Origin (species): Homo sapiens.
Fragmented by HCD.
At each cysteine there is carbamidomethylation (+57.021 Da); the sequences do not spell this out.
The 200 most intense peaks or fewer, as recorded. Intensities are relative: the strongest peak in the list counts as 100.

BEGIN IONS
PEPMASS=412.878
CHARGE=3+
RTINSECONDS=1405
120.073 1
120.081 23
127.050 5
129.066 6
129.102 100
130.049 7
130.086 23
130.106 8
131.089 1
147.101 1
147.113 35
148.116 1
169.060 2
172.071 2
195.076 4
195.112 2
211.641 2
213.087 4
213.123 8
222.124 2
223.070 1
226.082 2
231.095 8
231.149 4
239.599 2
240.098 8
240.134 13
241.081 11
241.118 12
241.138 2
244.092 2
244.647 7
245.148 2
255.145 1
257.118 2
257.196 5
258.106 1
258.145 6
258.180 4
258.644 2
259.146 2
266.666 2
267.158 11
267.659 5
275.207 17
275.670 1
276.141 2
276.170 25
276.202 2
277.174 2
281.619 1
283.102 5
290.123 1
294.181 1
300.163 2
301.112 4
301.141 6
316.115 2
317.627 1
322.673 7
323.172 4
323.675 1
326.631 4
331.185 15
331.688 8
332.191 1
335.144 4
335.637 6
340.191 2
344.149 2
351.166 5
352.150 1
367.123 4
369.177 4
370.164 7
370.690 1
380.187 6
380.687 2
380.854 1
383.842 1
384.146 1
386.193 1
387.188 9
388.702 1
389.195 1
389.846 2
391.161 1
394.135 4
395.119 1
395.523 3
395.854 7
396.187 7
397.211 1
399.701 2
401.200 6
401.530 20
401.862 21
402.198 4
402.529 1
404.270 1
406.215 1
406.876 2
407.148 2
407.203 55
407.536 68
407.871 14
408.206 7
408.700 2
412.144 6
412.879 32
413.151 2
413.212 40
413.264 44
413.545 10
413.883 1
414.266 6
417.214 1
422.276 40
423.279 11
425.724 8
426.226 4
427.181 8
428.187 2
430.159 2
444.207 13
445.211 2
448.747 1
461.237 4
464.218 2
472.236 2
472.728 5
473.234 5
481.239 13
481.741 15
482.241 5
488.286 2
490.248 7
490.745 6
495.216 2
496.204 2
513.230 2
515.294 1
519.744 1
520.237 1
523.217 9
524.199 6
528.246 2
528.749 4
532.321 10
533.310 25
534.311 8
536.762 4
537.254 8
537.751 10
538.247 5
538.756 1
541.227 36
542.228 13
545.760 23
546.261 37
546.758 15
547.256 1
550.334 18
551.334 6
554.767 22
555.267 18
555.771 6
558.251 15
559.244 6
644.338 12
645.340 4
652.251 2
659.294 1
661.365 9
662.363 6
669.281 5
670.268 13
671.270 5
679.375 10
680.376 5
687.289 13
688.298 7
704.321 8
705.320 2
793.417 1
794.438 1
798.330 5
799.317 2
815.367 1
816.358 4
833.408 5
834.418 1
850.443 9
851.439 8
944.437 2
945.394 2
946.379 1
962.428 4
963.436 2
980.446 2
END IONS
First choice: KEEGNEQFKK
Certainty: 0.99
Modified residues: none | Monoisotopic mass: 1235.6146 Da | Share of listed intensity explained: 71% | Protein match: Tetratricopeptide repeat protein 1 (TTC1, Q99614) | Location: 120-129 | Measured neutral mass: 1235.612 Da | Residues the ladder does not order: none
Matched peaks:
| m/z | ion |
|---|---|
| 120.08 | Imm-F |
| 129.10 | y1-H2O |
| 130.09 | y1-NH3 |
| 130.11 | y1-H2O 13C |
| 131.09 | y1-NH3 13C |
| 147.11 | y1 |
| 148.12 | y1 13C |
| 172.07 | int. GN |
| 211.64 | y3++ |
| 226.08 | int. NE-H2O |
| 240.10 | int. EQ-H2O |
| 240.13 | b2-H2O |
| 241.12 | b2-NH3 |
| 241.14 | b2-H2O 13C |
| 244.09 | int. NE |
| 257.20 | y2-H2O |
| 258.11 | int. EQ |
| 258.15 | b2 |
| 258.18 | y2-NH3 |
| 259.15 | b2 13C |
| 267.16 | y4-NH3++ |
| 267.66 | y4-NH3++ 13C |
| 275.21 | y2 |
| 275.67 | y4++ |
| 276.17 | int. FK |
| 277.17 | int. FK 13C |
| 283.10 | int. EGN-H2O |
| 301.11 | int. EGN |
| 316.12 | int. EEG |
| 331.19 | y5-H2O++ |
| 331.69 | y5-H2O++ 13C |
| 332.19 | y5-H2O++ 13C2 |
| 335.14 | b6-H2O++ |
| 335.64 | b6-NH3++ |
| 340.19 | y5++ |
| 344.15 | b6++ |
| 369.18 | b3-H2O |
| 370.16 | b3-NH3 |
| 387.19 | b3 |
| 388.70 | y6-NH3++ |
| 397.21 | y6++ |
| 406.88 | prec-H2O+++ |
| 407.20 | prec-NH3+++ |
| 407.54 | prec-NH3+++ 13C |
| 407.87 | prec-NH3+++ 13C2 |
| 408.21 | prec-NH3+++ 13C3 |
| 412.88 | prec+++ |
| 413.21 | prec+++ 13C |
| 413.55 | prec+++ 13C2 |
| 413.88 | prec+++ 13C3 |
| 417.21 | y7-NH3++ |
| 422.28 | y3 |
| 423.28 | y3 13C |
| 425.72 | y7++ |
| 426.23 | y7++ 13C |
| 427.18 | b4-NH3 |
| 428.19 | b4-NH3 13C |
| 430.16 | int. EEGN |
| 444.21 | b4 |
| 445.21 | b4 13C |
| 481.24 | y8-H2O++ |
| 481.74 | y8-H2O++ 13C |
| 482.24 | y8-H2O++ 13C2 |
| 490.25 | y8++ |
| 532.32 | y4-H2O |
| 533.31 | y4-NH3 |
| 534.31 | y4-NH3 13C |
| 536.76 | b9-H2O++ |
| 537.25 | b9-NH3++ |
| 537.75 | b9-NH3++ 13C |
| 541.23 | b5-NH3 |
| 542.23 | b5-NH3 13C |
| 545.76 | b9++ |
| 550.33 | y4 |
| 551.33 | y4 13C |
| 554.77 | y9++ |
| 555.27 | y9++ 13C |
| 555.77 | y9++ 13C2 |
| 558.25 | b5 |
| 659.29 | a6 |
| 661.37 | y5-H2O |
| 662.36 | y5-H2O 13C |
| 669.28 | b6-H2O |
| 670.27 | b6-NH3 |
| 671.27 | b6-NH3 13C |
| 679.38 | y5 |
| 680.38 | y5 13C |
| 687.29 | b6 |
| 688.30 | b6 13C |
| 793.42 | y6 |
| 798.33 | b7-NH3 |
| 833.41 | y7-NH3 |
| 834.42 | y7-NH3 13C |
| 850.44 | y7 |
| 851.44 | y7 13C |
| 945.39 | b8-NH3 |
| 962.43 | b8 |
| 963.44 | b8 13C |